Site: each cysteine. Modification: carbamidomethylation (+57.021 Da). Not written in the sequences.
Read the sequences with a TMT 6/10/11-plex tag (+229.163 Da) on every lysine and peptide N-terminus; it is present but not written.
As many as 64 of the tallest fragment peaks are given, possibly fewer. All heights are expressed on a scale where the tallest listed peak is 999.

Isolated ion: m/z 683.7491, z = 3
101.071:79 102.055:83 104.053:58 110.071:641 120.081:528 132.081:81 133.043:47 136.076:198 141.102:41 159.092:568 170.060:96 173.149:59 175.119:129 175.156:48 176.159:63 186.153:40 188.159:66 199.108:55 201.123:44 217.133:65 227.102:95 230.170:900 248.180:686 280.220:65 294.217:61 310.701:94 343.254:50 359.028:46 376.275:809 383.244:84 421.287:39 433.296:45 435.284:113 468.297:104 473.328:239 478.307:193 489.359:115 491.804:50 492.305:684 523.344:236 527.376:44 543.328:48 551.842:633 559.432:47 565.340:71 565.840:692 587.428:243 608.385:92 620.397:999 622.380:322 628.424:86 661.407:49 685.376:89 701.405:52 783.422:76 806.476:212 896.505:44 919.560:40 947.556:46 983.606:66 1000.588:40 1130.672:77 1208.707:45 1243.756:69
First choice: KPANNFLWPFK
Est. probability: 99%
Modified residues: only the fixed ones | Molecular formula: C92[13C]12H156N19[15N]3O20 | Theoretical neutral mass: 2048.2180 Da | Share of listed intensity explained: 57% | Bonds covered: 8 of 10 | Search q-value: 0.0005 | Protein: Large ribosomal subunit protein uL30 (RPL7, A0A669C8W7) | Observed mass: 2048.225 Da | Cleavage: one end was not made by the enzyme | Residues the ladder does not order: P2-N4
Fragment matches:
120.081	immonium F
159.092	immonium W
230.170	whole tag
294.217	b1^2+
310.701	y3^2+
376.275	y1
435.284	b4^2+
492.305	b5^2+
523.344	y2
559.432	a1
565.840	b6^2+
587.428	b1
620.397	y3
622.380	b7^2+
806.476	y4
919.560	y5
983.606	b5
1130.672	b6
1243.756	b7

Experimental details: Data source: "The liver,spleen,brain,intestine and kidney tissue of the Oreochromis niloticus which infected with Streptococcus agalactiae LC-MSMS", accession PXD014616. Sample source (organism): Oreochromis niloticus niloticus. Conditions of this sample: fraction: 10. The protease here was trypsin. Recorded with HCD fragmentation (instrument: Q Exactive).